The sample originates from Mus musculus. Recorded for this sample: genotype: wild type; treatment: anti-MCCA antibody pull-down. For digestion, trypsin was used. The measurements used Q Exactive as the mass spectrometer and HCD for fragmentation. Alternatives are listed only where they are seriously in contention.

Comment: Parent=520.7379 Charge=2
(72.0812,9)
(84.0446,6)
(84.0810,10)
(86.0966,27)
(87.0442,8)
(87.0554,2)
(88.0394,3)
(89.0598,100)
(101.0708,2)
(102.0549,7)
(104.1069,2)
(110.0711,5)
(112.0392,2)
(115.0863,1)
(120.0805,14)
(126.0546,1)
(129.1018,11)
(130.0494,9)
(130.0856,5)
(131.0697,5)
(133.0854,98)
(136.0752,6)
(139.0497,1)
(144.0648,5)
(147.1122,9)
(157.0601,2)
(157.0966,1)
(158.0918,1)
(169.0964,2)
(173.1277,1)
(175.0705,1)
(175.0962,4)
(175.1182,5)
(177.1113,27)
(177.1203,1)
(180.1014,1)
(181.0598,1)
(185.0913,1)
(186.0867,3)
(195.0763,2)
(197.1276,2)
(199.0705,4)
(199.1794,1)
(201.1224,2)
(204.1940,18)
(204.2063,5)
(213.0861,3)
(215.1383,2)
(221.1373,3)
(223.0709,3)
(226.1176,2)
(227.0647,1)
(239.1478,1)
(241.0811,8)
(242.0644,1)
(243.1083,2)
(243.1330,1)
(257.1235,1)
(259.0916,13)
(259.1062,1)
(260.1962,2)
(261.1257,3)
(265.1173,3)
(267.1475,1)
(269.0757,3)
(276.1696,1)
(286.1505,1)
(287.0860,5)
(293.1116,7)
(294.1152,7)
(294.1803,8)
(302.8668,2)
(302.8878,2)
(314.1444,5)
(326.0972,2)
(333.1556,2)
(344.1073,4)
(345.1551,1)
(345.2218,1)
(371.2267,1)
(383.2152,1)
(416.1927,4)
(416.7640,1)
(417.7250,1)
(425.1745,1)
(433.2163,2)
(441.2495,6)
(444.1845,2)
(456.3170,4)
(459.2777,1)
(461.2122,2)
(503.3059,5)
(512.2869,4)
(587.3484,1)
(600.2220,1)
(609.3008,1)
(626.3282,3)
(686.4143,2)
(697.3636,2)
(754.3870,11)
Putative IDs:
1. (ac)-DEGANAFFK: 0.65
Peaks accounted for: immonium E-H2O 84.0446 | immonium K-NH3 84.0810 | immonium N 87.0554 | immonium D 88.0394 | immonium E 102.0549 | immonium F 120.0805 | y1-H2O 129.1018 | a1 130.0494 | y1-NH3 130.0856 | y1 147.1122 | a2 259.0916 | b2-H2O 269.0757 | y2-H2O 276.1696 | b2 287.0860 | y2 294.1803 | b3-H2O 326.0972 | b3 344.1073 | y8-H2O 2+ 433.2163 | y3 441.2495 | y4 512.2869 | b6 600.2220 | y5-NH3 609.3008 | y5 626.3282 | y6 697.3636 | y7 754.3870